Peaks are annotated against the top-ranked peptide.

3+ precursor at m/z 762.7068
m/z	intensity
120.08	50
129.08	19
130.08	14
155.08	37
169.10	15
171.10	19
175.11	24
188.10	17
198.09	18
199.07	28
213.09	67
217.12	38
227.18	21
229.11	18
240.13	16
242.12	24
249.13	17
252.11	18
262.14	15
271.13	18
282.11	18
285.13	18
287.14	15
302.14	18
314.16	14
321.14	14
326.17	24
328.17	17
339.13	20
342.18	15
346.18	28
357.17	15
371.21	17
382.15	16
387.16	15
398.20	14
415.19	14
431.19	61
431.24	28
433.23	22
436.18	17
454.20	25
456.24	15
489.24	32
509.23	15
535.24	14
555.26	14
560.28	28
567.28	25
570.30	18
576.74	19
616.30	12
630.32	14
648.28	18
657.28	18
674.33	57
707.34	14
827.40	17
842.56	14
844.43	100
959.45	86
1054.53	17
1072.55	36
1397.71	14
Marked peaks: {"y3": 431.24, "y4": 560.28, "y5": 674.33, "y7": 844.43, "y8": 959.45, "y9": 1072.55, "y12": 1397.71, "y7-NH3": 827.40, "y9-H2O": 1054.53, "b2-NH3": 199.07, "a2": 188.10, "PGS internal": 242.12, "PFT-H2O internal": 328.17, "PFT internal": 346.18, "PGSPD internal": 454.20, "PGSPDL internal": 567.28, "immonium F": 120.08}
Candidate: NTSPFTPGSPDLIDGLNEQQR
P(correct): 0.90
Modifications: none
Monoisotopic mass: 2285.0924 Da
Precursor mass error: +2.7 ppm
Backbone bonds with an ion: 7 of 20
Protein: ATP-dependent DNA helicase (Cgl0854, Q8NS28)
Residues: 2-22
Organism: Corynebacterium glutamicum
Neutral mass: 2285.099 Da
Residues whose order the peaks leave open: N1-S9, P10-L12, G15-L16, Q19-R21

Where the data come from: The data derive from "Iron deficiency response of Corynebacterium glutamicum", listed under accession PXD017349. Organism of origin: Corynebacterium glutamicum ATCC 13032. Sample details: strain: ATCC 13032; genotype: wild type; material: cells; medium: glucose minimal medium; time: late exponential phase; treatment: regular iron; dose: 36 µM iron. The proteins underwent trypsin digestion. Instrument | TripleTOF 6600.